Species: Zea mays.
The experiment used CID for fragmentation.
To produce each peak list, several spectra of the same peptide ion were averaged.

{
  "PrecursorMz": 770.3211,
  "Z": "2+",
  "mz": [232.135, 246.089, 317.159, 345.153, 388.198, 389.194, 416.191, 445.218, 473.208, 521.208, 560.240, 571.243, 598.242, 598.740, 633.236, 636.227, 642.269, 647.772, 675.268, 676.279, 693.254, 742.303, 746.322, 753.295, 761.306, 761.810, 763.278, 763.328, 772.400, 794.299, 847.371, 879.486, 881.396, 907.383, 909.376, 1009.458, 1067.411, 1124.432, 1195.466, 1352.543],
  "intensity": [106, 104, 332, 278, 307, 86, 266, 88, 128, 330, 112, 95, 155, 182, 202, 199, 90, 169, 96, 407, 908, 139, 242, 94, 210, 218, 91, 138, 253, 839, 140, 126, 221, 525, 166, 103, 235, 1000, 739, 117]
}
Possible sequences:
#1 GMGVAGC(+57.02)LTGDC(+57.02)EGR - almost certain, 99%
PTMs: carbamidomethylation on C7 and carbamidomethylation on C12 | Formula: C58H98N20O23S3 | Theoretical neutral mass: 1538.6276 Da | Share of listed intensity explained: 82% | Cleavages seen: 11 of 14
Explained peaks: 232.14 (y2); 521.21 (y4); 636.23 (y5); 693.25 (y6); 794.30 (y7); 907.38 (y8); 1067.41 (y9); 1124.43 (y10); 1195.47 (y11); 598.24 (y11^2); 647.77 (y12^2); 676.28 (y13^2); 246.09 (b3); 345.15 (b4); 416.19 (b5); 473.21 (b6); 633.24 (b7); 746.32 (b8); 847.37 (b9); 317.16 (a4); 388.20 (a5); 445.22 (a6); 761.31 (precursor-H2O^2); 389.19 (a5 M+1); 598.74 (y11^2 M+1); 761.81 (precursor-H2O^2 M+1)